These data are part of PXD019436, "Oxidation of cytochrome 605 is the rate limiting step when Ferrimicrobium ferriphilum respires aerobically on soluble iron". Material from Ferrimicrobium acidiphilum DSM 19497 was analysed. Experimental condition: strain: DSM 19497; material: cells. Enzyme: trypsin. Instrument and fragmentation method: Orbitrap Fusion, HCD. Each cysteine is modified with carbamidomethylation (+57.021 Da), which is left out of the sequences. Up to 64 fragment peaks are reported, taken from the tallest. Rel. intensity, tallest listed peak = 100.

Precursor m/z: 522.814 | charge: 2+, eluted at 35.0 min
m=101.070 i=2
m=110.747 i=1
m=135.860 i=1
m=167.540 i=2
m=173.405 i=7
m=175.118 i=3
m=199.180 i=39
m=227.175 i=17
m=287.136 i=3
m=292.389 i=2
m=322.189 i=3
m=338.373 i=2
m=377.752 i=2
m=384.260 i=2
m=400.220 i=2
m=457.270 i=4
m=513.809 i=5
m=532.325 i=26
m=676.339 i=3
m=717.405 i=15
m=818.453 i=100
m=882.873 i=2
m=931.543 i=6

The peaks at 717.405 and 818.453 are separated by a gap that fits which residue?
The match is threonine (T): gap 101.048, residue mass 101.048.

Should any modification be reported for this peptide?
No, none to report.

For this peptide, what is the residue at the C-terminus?
Arginine [R].

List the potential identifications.
  LITGQPIFR - 0.99

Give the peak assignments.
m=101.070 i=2 imm Q
m=110.747 i=1 unknown
m=135.860 i=1 unknown
m=167.540 i=2 unknown
m=173.405 i=7 unknown
m=175.118 i=3 y1
m=199.180 i=39 a2
m=227.175 i=17 b2
m=287.136 i=3 internal TGQ
m=292.389 i=2 unknown
m=322.189 i=3 y2
m=338.373 i=2 unknown
m=377.752 i=2 unknown
m=384.260 i=2 unknown
m=400.220 i=2 internal ITGQ
m=457.270 i=4 y8-18^2+
m=513.809 i=5 p-18^2+
m=532.325 i=26 y4
m=676.339 i=3 unknown
m=717.405 i=15 y6
m=818.453 i=100 y7
m=882.873 i=2 unknown
m=931.543 i=6 y8